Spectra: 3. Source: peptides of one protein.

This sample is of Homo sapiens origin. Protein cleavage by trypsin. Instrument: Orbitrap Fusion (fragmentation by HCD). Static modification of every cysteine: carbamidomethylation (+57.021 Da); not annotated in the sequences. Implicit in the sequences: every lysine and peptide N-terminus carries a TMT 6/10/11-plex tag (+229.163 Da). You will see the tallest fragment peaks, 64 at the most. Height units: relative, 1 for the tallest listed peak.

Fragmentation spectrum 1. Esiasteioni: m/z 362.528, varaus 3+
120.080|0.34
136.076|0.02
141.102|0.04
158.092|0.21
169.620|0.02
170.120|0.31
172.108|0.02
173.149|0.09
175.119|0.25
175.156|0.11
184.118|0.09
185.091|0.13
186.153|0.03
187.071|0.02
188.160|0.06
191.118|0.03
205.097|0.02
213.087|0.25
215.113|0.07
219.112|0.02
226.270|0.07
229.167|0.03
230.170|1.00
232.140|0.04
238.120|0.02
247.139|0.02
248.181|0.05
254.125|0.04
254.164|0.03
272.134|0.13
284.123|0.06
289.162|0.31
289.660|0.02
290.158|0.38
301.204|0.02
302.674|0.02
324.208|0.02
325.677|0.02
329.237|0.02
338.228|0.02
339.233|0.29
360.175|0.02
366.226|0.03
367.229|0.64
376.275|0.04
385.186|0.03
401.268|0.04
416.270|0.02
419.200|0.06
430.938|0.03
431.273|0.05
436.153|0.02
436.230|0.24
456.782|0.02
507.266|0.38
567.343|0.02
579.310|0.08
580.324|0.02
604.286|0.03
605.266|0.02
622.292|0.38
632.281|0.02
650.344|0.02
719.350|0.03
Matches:
- HPDAFGGR - confident, 99%
Ions assigned:
tag ion: 230.170
b1: 367.229
b3++: 290.158
y5: 507.266
y6: 622.292
imm(F): 120.080
y3: 289.162
a1: 339.233
y1: 175.119
internal PD: 213.087
y4: 436.230
y1-NH3: 158.092
y3-NH3: 272.134
internal PD-CO: 185.091
b1++: 184.118
b3: 579.310
y2-NH3: 215.113
y4-NH3: 419.200
internal PDA: 284.123
y2: 232.140
y6-H2O: 604.286
internal AF-CO: 191.118
y7: 719.350
y6-NH3: 605.266
internal DA: 187.071
internal FG: 205.097
y7++: 360.175
internal AF: 219.112
b4: 650.344
b4++: 325.677

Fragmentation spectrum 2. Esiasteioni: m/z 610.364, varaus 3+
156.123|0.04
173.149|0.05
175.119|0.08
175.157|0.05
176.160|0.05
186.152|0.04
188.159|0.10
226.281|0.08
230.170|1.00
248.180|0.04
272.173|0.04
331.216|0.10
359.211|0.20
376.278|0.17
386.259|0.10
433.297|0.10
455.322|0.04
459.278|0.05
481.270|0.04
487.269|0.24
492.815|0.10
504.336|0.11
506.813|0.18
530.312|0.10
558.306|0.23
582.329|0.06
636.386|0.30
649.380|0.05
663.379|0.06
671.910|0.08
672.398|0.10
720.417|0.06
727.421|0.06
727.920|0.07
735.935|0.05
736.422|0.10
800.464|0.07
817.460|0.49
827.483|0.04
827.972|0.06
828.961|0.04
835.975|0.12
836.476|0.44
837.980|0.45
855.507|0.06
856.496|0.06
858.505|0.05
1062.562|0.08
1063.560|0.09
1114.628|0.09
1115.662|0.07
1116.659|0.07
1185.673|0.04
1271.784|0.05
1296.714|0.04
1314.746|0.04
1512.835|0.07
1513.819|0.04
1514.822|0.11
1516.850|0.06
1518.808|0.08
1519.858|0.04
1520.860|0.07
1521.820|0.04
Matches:
- EQAPKPSEQK - confident, 99%
Ions assigned:
tag ion: 230.170
y5: 817.460
y7++: 636.386
b2: 487.269
b3: 558.306
b1: 359.211
b5++: 506.813
y1: 376.278
y2: 504.336
a3: 530.312
a1: 331.216
y8++: 671.910
y9-NH3++ iso1: 727.920
y4: 720.417
b8++: 663.379
y9-NH3++: 727.421
a2: 459.278
y7: 1271.784
y9++: 735.935

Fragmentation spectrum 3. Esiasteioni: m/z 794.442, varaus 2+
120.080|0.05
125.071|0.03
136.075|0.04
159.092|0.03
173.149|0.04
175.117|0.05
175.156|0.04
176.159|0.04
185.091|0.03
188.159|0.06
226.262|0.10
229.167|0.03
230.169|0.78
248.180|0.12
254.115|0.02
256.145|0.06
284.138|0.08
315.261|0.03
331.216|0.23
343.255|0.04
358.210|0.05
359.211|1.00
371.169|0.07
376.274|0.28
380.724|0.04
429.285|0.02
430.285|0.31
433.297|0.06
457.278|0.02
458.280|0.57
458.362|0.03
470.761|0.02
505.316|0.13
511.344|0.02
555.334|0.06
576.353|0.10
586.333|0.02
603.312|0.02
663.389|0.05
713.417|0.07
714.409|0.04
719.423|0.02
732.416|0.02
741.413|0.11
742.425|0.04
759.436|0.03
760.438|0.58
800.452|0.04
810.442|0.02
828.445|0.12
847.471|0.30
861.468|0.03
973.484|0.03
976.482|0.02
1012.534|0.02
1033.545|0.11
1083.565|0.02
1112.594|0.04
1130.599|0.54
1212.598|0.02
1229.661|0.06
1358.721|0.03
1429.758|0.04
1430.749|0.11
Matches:
- EVPWSPSAEK - confident, 99%
Ions assigned:
b1: 359.211
tag ion: 230.169
y5: 760.438
b2: 458.280
y8: 1130.599
a2: 430.285
y6: 847.471
y1: 376.274
a1: 331.216
y2: 505.316
b5: 828.445
b4: 741.413
y7: 1033.545
y3: 576.353
internal PW: 284.138
a4: 713.417
internal PWS: 371.169
y9: 1229.661
b3: 555.334
internal PW-CO: 256.145
y4: 663.389
y5-H2O: 742.425
y5++: 380.724
a5: 800.452
y8-H2O: 1112.594
imm(W): 159.092
internal SP: 185.091
b9: 1212.598
b7: 1012.534
b8: 1083.565
b5-H2O: 810.442

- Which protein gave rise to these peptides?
  Protein PRRC2B (PRRC2B, Q5JSZ5).